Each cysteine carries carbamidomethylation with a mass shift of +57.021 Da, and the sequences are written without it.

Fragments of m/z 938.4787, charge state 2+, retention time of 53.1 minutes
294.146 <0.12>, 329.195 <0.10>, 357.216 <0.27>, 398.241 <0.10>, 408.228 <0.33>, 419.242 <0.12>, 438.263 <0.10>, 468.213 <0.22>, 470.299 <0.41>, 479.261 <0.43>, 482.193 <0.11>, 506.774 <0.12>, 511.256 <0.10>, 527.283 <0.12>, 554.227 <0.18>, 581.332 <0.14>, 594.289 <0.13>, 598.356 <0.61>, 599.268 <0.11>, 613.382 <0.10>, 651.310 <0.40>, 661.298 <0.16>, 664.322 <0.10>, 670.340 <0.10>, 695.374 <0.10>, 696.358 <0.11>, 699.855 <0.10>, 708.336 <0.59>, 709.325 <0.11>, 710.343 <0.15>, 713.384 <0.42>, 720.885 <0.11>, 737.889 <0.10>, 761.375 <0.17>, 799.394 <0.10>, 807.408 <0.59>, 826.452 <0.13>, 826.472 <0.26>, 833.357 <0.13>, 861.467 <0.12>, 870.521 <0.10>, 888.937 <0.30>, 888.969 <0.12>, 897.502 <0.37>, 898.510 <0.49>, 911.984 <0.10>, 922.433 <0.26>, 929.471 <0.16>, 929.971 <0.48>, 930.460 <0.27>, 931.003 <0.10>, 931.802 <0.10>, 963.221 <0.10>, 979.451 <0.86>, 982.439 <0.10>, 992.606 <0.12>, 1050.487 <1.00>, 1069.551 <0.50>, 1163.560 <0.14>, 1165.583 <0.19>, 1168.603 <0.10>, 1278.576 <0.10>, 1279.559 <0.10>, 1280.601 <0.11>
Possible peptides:
#1 VKQ[Deamidated]IQDLAGDVGGDAFNK, highly likely, 95%
Mods: deamidation on Q3
Intensity explained: 64%
Bond coverage: 14 of 17
Observed mass: 1874.943 Da
Peak labels:
y11	1050.487
y10	979.451
b5	598.356
y8	807.408
y7	708.336
b10	1069.551
p-NH3++	929.971
y4	479.261
b6	713.384
b4	470.299
y6	651.310
b8	897.502
y3	408.228
y17++	888.937
b3	357.216
y9	922.433
b7	826.472
p-H2O++	929.471
b5-NH3	581.332
y12	1163.560
y5	594.289
b6-NH3	696.358
b16-H2O++	799.394
b11	1168.603
b6-H2O	695.374
y13	1278.576

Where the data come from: Taxon: Adineta vaga. Sample conditions: material: whole animal soluble protein extract. Proteins were cut into peptides with trypsin. The peptides were measured on timsTOF Pro.